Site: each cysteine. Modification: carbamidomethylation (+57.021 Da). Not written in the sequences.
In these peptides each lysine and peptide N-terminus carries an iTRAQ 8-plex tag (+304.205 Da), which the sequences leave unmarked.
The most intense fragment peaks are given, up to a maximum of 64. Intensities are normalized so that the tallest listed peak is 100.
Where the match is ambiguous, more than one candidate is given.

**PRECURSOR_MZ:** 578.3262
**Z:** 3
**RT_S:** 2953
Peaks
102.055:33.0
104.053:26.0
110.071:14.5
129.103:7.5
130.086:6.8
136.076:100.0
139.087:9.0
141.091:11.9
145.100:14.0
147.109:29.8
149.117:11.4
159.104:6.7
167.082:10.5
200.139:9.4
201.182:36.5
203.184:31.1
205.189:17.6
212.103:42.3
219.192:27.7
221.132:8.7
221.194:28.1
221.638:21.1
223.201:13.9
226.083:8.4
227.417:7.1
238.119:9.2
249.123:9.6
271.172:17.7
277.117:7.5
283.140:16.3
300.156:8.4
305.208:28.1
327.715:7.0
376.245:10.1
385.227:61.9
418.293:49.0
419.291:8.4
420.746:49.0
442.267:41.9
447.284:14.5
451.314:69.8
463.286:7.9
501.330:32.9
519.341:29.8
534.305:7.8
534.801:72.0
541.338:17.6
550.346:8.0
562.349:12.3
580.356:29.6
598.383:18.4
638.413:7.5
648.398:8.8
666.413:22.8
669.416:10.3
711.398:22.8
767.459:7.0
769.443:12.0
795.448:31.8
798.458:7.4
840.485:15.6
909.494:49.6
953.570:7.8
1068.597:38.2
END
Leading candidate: LTFENIMEK
Probability: 99%
Modified residues: only the fixed ones | Elemental formula: C64[13C]14H129N17[15N]2O22S | Calculated mass: 1731.9691 Da | Error: -7.1 ppm | Explained intensity: 32% | Bond coverage: 8 of 8 | Measured neutral mass: 1731.957 Da | Residues the ladder does not order: none
What each peak is: 102.055 imm. E, 104.053 imm. M, 305.208 tag ion, 418.293 b1, 451.314 y1, 501.330 b2-H2O, 519.341 b2, 562.349 y2-H2O, 580.356 y2, 638.413 a3, 648.398 b3-H2O, 666.413 b3, 711.398 y3, 767.459 a4, 795.448 b4, 909.494 b5
Likely also present: HVLDALDPNAYEAFK, charge 4, m/z 578.57; its peaks: 541.338 b2, 598.383 y2, 669.416 y3, 769.443 b4, 798.458 y4, 840.485 b5, 953.570 b6, 1068.597 b7

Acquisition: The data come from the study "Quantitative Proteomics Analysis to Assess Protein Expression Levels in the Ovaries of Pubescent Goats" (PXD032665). Source species: Capra hircus. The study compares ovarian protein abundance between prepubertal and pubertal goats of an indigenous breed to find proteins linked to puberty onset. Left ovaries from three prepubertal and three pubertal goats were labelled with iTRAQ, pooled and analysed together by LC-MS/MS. Experimental condition: strain: Anhui white goat; material: ovary; itraq mix: prepubertal and pubertal ovaries. enzyme=trypsin. The mass spectrometer was Q Exactive HF.